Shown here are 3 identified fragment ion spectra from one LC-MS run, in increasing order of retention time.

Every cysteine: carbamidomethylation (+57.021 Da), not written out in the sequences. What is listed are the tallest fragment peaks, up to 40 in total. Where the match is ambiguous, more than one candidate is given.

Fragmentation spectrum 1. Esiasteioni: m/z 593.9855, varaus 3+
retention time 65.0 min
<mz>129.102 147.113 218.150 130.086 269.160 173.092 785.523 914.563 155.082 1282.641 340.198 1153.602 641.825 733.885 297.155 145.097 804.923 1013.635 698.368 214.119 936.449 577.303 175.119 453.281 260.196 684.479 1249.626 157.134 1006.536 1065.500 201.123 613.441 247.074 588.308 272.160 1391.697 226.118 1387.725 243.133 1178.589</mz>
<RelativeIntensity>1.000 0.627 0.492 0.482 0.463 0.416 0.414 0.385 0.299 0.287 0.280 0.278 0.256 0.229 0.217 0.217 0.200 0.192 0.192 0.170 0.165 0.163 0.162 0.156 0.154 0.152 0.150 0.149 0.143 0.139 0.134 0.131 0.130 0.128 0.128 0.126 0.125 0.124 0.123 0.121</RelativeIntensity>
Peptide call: (carb)-KAAALEFLNRFEEAK
Assignment confidence: near certain
Chemical formula: C80H126N22O24; Protein's organism: Homo sapiens
Fragment annotation: 129.102 y1-H2O; 130.086 y1-NH3; 147.113 y1; 201.123 y2-NH3; 214.119 internal AAA; 218.150 y2; 226.118 b2-NH3; 297.155 b3-NH3; 577.303 y9++; 588.308 precursor-NH3+++; 641.825 y10++; 698.368 y11++; 733.885 y12++; 804.923 y14++; 1006.536 y8; 1153.602 y9; 1282.641 y10

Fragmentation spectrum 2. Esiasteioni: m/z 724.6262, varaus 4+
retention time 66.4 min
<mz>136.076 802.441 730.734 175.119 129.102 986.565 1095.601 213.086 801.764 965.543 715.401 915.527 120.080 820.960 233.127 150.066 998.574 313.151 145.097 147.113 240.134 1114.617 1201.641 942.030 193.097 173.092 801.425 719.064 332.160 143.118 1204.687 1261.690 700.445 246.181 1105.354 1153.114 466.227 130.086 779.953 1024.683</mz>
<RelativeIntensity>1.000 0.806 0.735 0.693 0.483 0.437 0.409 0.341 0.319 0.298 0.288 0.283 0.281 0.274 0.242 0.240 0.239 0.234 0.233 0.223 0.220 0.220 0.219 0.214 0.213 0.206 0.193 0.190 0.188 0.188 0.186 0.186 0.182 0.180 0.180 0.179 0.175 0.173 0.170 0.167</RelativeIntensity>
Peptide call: ATTGYPDPYGGEKLALFQAIGKEVVDR
Assignment confidence: very likely
Chemical formula: C131H203N33O41; Protein's organism: Homo sapiens
Fragment annotation: 120.080 immonium F; 136.076 immonium Y; 145.097 a2; 173.092 b2; 175.119 y1; 213.086 internal PD; 313.151 b4-H2O; 730.734 y20+++; 779.953 y14++; 801.425 y22+++; 801.764 y22+++ isotope; 802.441 y7; 915.527 y8; 965.543 y18++; 986.565 y9; 1095.601 y20++; 1114.617 y10; 1153.114 y21++; 1201.641 y22++; 1261.690 y11

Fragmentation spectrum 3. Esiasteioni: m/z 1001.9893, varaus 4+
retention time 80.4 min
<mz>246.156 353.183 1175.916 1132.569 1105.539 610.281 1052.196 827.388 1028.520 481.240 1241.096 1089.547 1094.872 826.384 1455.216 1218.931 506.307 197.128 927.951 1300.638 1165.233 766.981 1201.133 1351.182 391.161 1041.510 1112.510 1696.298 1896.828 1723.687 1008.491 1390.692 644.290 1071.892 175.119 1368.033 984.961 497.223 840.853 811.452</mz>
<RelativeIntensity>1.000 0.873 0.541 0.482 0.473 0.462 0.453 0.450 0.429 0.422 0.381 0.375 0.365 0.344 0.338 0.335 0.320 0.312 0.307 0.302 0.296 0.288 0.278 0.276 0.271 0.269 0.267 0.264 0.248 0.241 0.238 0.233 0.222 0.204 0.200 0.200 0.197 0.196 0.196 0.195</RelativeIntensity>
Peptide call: (pyro)-QLQQELEAFRGQLGDVGALDTVWRELQDAQEHDAR
Assignment confidence: very likely
Chemical formula: C172H266N52O59; Protein's organism: Homo sapiens
Fragment annotation: 175.119 y1; 197.128 a2; 246.156 y2; 353.183 b3; 481.240 b4; 610.281 b5; 826.384 y7; 827.388 y13++; 984.961 y16++; 1041.510 y17++; 1094.872 y29+++; 1105.539 y19++; 1132.569 y30+++; 1241.096 y22++

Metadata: The sample was obtained from Homo sapiens. Experimental condition: clinical group: histologically normal; time: fetal; material: ovary; extract: basic reversed-phase peptide fractionation; method: basic reversed-phase fractionation, LTQ Orbitrap Elite; fraction: 14. The peptides result from digestion with trypsin. Which fragmentation method? HCD.